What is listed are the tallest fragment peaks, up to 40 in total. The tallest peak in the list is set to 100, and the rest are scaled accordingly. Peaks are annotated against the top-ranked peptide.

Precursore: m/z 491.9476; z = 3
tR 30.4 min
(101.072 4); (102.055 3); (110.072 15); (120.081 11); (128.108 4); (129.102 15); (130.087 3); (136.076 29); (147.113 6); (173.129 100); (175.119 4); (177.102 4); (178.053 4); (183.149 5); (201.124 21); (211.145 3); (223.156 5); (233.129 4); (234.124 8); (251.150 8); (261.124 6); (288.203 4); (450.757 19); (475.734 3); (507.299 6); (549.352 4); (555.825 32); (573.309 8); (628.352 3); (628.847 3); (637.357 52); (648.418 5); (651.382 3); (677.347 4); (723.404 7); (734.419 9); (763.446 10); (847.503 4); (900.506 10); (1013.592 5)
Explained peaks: imm. H (110.072) | imm. F (120.081) | y1-H2O (129.102) | y1-NH3 (130.087) | imm. Y (136.076) | y1 (147.113) | a2 (173.129) | int(PL-CO) (183.149) | b2 (201.124) | int(PL) (211.145) | int(LH-CO) (223.156) | int(YP-CO) (233.129) | int(LH) (251.150) | int(YP) (261.124) | y7 2+ (450.757) | y8 2+ (507.299) | y4 (549.352) | y9 2+ (555.825) | y10-H2O 2+ (628.352) | y10-NH3 2+ (628.847) | y10 2+ (637.357) | y5 (648.418) | y6 (763.446) | y7 (900.506) | y8 (1013.592)
Best hit: SIYPLHDVFVRK
Match probability: 99%
Mods: none
Calculated mass: 1472.8140 Da
Precursor mass error: +4.7 ppm
Intensity explained: 84%
Bond coverage: 8 of 11
Protein's organism: Homo sapiens
Stretches of unproven order: S1-I2, F9-R11

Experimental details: The sample was obtained from Homo sapiens. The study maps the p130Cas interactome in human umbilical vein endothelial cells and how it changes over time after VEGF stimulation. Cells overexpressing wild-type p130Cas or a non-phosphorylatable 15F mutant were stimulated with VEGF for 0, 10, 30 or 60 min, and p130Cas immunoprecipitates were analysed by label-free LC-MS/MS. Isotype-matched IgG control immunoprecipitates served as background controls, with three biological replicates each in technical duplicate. Sample details: strain: HUVEC; material: endothelial cell lysate immunoprecipitate; treatment: untreated; time: 0 min; method: nanoLC-MS/MS Q Exactive, label-free DDA. Frag. method: HCD.